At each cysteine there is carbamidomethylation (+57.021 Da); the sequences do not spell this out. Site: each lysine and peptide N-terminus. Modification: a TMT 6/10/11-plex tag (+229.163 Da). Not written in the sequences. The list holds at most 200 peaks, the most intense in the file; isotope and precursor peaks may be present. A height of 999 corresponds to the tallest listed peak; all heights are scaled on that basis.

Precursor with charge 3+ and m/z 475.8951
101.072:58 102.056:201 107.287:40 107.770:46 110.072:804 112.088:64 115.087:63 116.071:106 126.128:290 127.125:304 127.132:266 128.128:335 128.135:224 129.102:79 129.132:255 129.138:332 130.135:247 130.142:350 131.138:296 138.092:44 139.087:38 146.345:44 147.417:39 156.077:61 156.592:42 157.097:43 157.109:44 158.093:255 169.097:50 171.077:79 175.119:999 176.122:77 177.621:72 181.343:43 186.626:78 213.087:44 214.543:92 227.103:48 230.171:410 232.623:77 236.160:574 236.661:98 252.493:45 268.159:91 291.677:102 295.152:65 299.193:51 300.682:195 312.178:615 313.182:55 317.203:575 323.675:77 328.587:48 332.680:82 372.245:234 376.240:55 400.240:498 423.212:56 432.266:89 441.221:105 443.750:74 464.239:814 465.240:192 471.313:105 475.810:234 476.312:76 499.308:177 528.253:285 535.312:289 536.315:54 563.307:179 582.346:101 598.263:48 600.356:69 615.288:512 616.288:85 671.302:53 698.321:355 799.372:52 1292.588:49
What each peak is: 175.119 y1, 464.239 b2, 110.072 immonium H, 312.178 y2, 317.203 b1, 615.288 y5, 400.240 b2-CH4SO, 230.171 whole tag, 698.321 y6-CH4SO, 130.142 tag reporter, 128.128 tag reporter, 129.138 tag reporter, 127.125 tag reporter, 131.138 tag reporter, 126.128 tag reporter, 535.312 a3, 528.253 y4, 127.132 tag reporter, 129.132 tag reporter, 158.093 y1-NH3, 130.135 tag reporter, 128.135 tag reporter, 102.056 immonium E, 465.240 b2 isotope, 563.307 b3, 499.308 b3-CH4SO, 441.221 y3, 616.288 y5 isotope, 176.122 y1 isotope, 600.356 b4-CH4SO, 295.152 y2-NH3, 112.088 immonium R-NH3, 423.212 y3-H2O, 313.182 y2 isotope, 536.315 a3 isotope, 799.372 y7-CH4SO, 598.263 y5-NH3, 157.109 y1-H2O, 156.592 y2++
Possible identities:
1) SM[+15.9949]VTM[+15.9949]SSEHR, 99%
Molecular formula: C53[13C]4H97N16[15N]O21S2
Monoisotopic mass: 1424.6591 Da
Precursor error: +3.1 ppm
Bond coverage: 8 of 9
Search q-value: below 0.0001
Protein: Xin actin-binding repeat-containing protein 2 (Xirp2, Q4U4S6)
Organism: Mus musculus

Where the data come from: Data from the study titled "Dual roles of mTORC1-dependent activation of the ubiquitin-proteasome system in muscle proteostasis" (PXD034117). Derived from Mus musculus. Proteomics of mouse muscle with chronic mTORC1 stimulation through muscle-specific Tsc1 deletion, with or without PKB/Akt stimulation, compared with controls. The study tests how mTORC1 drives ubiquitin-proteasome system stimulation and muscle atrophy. The sample: material: skeletal muscle. Proteolytic enzyme: trypsin. Instrument used: Q Exactive HF.